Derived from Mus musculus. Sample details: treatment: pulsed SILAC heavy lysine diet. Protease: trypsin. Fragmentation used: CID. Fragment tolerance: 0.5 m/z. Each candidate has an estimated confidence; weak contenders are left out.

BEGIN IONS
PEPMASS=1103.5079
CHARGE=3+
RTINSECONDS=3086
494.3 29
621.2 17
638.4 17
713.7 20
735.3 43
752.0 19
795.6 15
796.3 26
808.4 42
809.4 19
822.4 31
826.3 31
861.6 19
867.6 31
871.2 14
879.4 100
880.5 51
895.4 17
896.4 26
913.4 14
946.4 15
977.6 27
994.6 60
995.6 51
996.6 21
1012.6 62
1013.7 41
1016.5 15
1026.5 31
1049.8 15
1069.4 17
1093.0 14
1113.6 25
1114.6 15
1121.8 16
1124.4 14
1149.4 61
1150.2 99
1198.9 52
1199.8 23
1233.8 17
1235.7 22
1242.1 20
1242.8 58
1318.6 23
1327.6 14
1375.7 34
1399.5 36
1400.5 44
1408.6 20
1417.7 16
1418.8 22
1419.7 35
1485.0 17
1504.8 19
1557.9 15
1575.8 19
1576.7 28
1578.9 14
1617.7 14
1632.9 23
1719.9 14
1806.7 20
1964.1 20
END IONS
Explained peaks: y(9) 735.3, y(10) +S 822.4, y(11) +G 879.4, y(12) +F 1026.5, y(13) +S 1113.6, y(17)(2+) 752.0, y(18)(2+) +S 795.6, y(20)(2+) +GS 867.6, y(22)(2+) +SA 946.4, y(27)(2+) 1149.4, y(28)(2+) +V 1198.9, y(29)(2+) +S 1242.1, y(31)(2+) +GL 1327.6, y(33)(2+) +GS 1399.5, b(11) 826.3, b(12) +S 913.4, b(13) +V 1012.6, b(14) +G 1069.4, b(18) 1417.7, b(19) +S 1504.8, b(20) +A 1575.8, b(21) +G 1632.9, b(22) +S 1719.9, b(23) +S 1806.7, b(7)-H2O 494.3, b(9)-H2O 638.4, b(13)-H2O 994.6, y(31)-NH3(2+) or y(31)-H2O(2+) 1318.6, y(11) M+1 880.5, b(13) M+1 1013.7, y(13) M+1 1114.6
Proposed peptide: GGGGLGLGSGLSVGGSGFSAGSSQGGM[+15.9949]SFGSGGGSGSSVK (90%)
Chemical formula: C134H214N42O54S | Calculated mass: 3307.5011 Da | Share of listed intensity explained: 53% | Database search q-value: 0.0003 | Observed mass: 3307.502 Da | Residues the ladder does not order: G1-L7, G8-S9, G10-L11, G15-F18, Q24-M27, G32-K40